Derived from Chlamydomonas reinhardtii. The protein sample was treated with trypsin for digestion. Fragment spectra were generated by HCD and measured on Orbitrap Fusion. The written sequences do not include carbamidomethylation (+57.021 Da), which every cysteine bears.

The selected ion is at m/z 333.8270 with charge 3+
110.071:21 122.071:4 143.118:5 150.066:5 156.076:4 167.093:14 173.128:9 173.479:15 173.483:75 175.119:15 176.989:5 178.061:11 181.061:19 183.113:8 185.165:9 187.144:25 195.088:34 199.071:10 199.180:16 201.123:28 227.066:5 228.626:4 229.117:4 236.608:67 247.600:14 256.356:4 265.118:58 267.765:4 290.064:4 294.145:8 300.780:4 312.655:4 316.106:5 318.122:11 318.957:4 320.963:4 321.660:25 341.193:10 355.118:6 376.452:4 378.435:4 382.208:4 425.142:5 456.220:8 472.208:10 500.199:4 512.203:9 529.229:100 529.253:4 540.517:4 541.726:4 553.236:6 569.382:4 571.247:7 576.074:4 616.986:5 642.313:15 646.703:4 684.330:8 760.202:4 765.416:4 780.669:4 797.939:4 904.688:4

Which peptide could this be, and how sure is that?
EDLIGHCR - 0.98

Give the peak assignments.
| m/z | ion |
|---|---|
| 529.229 | y4 |
| 236.608 | y3++ |
| 265.118 | y4++ |
| 195.088 | internal GH |
| 201.123 | internal DL-CO |
| 321.660 | y5++ |
| 110.071 | H immonium |
| 175.119 | y1 |
| 642.313 | y5 |
| 167.093 | internal GH-CO |
| 318.122 | y2-NH3 |
| 472.208 | y3 |
| 512.203 | y4-NH3 |
| 355.118 | internal GHC |
| 227.066 | b2-H2O |
| 229.117 | internal DL |

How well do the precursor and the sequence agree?
By calculation the m/z is 333.8274, which means an error of -1.2 ppm.

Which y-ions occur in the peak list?
y1, y3, y4 and y5.